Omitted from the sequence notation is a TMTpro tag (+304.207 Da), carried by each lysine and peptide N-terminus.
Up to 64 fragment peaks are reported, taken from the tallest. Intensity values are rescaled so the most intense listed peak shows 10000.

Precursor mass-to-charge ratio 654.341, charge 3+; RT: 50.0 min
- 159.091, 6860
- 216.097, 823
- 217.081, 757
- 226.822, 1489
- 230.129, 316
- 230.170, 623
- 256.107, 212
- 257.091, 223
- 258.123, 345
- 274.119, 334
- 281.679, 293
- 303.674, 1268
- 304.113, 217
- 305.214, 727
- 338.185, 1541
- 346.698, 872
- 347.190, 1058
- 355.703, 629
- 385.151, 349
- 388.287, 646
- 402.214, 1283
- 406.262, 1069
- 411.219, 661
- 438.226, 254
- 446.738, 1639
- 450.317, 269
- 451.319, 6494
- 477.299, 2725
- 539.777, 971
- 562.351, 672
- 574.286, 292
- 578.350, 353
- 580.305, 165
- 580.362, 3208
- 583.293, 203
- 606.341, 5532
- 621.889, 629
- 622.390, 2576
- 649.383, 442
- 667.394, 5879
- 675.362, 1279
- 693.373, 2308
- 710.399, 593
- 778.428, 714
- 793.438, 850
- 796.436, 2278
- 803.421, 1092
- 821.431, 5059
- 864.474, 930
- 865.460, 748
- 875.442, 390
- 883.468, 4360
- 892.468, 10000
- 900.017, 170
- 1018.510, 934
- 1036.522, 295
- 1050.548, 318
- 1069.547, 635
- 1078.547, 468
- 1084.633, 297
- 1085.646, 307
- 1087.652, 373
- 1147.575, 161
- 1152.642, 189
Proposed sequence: TAESQAWSESEK
Probability: 99%
Alternative assignments: none
Chemical formula: C72[13C]14H135N17[15N]4O30; Share of listed intensity explained: 77%
Annotated peaks: 159.091 is imm W; 216.097 is SQ internal; 217.081 is ES internal; 230.129 is AW-CO internal; 256.107 is WS-H2O internal; 258.123 is AW internal; 274.119 is WS internal; 281.679 is y(2)-H2O^2; 304.113 is SES internal; 305.214 is tag ion; 406.262 is b(1); 451.319 is y(1); 477.299 is b(2); 562.351 is y(2)-H2O; 578.350 is a(3); 580.362 is y(2); 606.341 is b(3); 649.383 is y(3)-H2O; 667.394 is y(3); 675.362 is b(4)-H2O; 693.373 is b(4); 778.428 is y(4)-H2O; 793.438 is a(5); 796.436 is y(4); 803.421 is b(5)-H2O; 821.431 is b(5); 864.474 is a(6); 865.460 is y(5)-H2O; 875.442 is b(6)-NH3; 883.468 is y(5); 892.468 is b(6); 1050.548 is a(7); 1069.547 is y(6); 1078.547 is b(7); 1147.575 is b(8)-H2O

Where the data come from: Material from Bdellovibrio bacteriovorus HD100 was analysed. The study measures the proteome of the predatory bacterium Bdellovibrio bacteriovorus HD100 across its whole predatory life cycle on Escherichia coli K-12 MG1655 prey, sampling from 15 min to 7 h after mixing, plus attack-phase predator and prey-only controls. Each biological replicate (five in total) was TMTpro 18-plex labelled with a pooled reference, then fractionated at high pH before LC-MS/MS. The sample: strain: HD100 and K-12 MG1655; material: cell pellet; genotype: wild type; medium: Ca/HEPES buffer. Proteolysis was carried out with trypsin. Measurements were performed with Orbitrap Fusion Lumos as the instrument.